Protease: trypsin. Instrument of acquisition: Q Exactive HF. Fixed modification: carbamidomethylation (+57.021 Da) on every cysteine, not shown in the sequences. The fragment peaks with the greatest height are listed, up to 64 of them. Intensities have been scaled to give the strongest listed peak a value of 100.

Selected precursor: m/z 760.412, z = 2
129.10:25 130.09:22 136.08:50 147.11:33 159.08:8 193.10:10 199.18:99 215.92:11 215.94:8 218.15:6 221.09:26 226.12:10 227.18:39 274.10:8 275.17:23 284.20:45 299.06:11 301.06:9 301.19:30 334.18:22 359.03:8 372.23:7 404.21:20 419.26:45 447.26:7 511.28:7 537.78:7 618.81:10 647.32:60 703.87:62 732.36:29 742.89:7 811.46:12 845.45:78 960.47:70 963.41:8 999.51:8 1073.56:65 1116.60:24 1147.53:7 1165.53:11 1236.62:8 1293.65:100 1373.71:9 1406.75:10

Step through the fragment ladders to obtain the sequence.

For precursor m/z 760.412 and charge 2+: neutral mass 1518.809 Da.

Series: y; read from: C-terminus; start: water plus a proton (19.018):
y1 147.11: +128.09 = K
y2 218.15: +71.04 = A
y3 275.17: +57.02 = G
y4 404.21: +129.04 = E
y? 732.36: +328.15 = an open gap
y? 845.45: +113.09 = L/I
y? 960.47: +115.02 = D
y? 1073.56: +113.09 = L/I
y? 1236.62: +163.06 = Y
y? 1293.65: +57.03 = G
y? 1406.75: +113.10 = L/I
Remaining mass between the last y ion and MH+: 113.07 = L/I

The b ladder begins at 1.007 (a proton) and is read from the N-terminus:
b2 227.18: +226.17 = maybe L/I + L/I
b3 284.20: +57.02 = G
b4 447.26: +163.06 = Y
b? 1116.60: +669.34 = an open gap
b? 1373.71: +257.11 = a gap that could be A + W, or E + Q
MH+ - H2O - last b ion: 128.10 = K

Result: LLGYLDL[328.15]EGAK, incomplete where a mass is shown. L is written for L/I.

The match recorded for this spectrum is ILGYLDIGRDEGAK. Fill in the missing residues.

328.15 = GRD (calculated 328.150)
The peptide's calculated mass is 1518.804 Da.

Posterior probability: 99%
Fragment annotation: 129.10 (y1-H2O) | 130.09 (y1-NH3) | 136.08 (immonium Y) | 147.11 (y1) | 193.10 (internal-GY-CO) | 199.18 (a2) | 218.15 (y2) | 221.09 (internal-GY) | 227.18 (b2) | 275.17 (y3) | 284.20 (b3) | 334.18 (internal-LGY) | 404.21 (y4) | 419.26 (a4) | 447.26 (b4) | 618.81 (y11²⁺) | 647.32 (y12²⁺) | 703.87 (y13²⁺) | 732.36 (y7) | 845.45 (y8) | 960.47 (y9) | 1073.56 (y10) | 1116.60 (b10) | 1236.62 (y11) | 1293.65 (y12) | 1373.71 (b13) | 1406.75 (y13)